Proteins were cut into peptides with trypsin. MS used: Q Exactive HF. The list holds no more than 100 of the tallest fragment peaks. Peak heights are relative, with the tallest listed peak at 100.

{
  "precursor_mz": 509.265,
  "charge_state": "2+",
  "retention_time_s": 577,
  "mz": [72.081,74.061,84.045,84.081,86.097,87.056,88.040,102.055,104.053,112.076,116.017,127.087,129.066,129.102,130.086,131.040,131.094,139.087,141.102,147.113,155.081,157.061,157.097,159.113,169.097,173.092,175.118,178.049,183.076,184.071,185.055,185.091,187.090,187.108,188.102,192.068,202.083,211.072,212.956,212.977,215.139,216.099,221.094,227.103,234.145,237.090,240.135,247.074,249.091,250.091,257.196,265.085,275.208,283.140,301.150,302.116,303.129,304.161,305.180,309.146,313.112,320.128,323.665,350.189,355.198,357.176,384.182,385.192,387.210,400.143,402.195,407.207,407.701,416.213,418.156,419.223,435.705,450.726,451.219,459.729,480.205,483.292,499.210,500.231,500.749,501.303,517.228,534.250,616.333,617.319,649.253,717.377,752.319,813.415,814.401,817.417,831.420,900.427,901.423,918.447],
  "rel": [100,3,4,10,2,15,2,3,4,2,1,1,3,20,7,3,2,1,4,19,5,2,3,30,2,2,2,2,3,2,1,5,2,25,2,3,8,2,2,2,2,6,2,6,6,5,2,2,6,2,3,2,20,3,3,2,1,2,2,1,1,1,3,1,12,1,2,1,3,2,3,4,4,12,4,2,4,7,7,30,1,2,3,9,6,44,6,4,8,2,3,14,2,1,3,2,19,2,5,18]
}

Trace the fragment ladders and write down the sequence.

The precursor at m/z 509.265, charge 2+, has a neutral mass of 1016.515 Da.

Starting from water plus a proton (19.018), the y series reads from the C-terminus:
y1 147.113: +128.095 = K
y2 275.208: +128.095 = K
y4 501.303: +226.095 = possibly E + P
y5 616.333: +115.030 = D
y6 717.377: +101.044 = T
y7 831.420: +114.043 = N
y8 918.447: +87.027 = S
From the last y ion to the intact peptide (MH+): 99.08 = V

For the b series, read from the N-terminus and start from a proton (1.007):
b2 187.108: +186.101 = possibly S + V
b3 301.150: +114.042 = N
b4 402.195: +101.045 = T
b5 517.228: +115.033 = D

These steps get as far as VSNTD<226.095>KK, leaving the gaps open.

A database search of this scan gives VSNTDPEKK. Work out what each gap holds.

The gap of 226.095 is PE, calculated 226.095.
The peptide's calculated mass is 1016.514 Da.

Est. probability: 99%
Peak identities:
72.08: immonium V
74.06: immonium T
84.05: immonium E-H2O
84.08: immonium K-NH3
87.06: immonium N
88.04: immonium D
102.06: immonium E
129.10: y1-H2O
130.09: y1-NH3
147.11: y1
159.11: a2
169.10: b2-H2O
184.07: SN-H2O internal
187.11: b2
188.10: NT-CO internal
202.08: SN internal
216.10: NT internal
227.10: PE internal
257.20: y2-H2O
275.21: y2
283.14: b3-H2O
301.15: b3
303.13: SNT internal
350.19: y6-H2O 2+
355.20: PEK internal
402.20: b4
407.21: y7-H2O 2+
407.70: y7-NH3 2+
416.21: y7 2+
418.16: SNTD internal
450.73: y8-H2O 2+
451.22: y8-NH3 2+
459.73: y8 2+
483.29: y4-H2O
499.21: b5-H2O
500.75: parent-NH3 2+
501.30: y4
517.23: b5
616.33: y5
717.38: y6
813.42: y7-H2O
814.40: y7-NH3
831.42: y7
901.42: y8-NH3
918.45: y8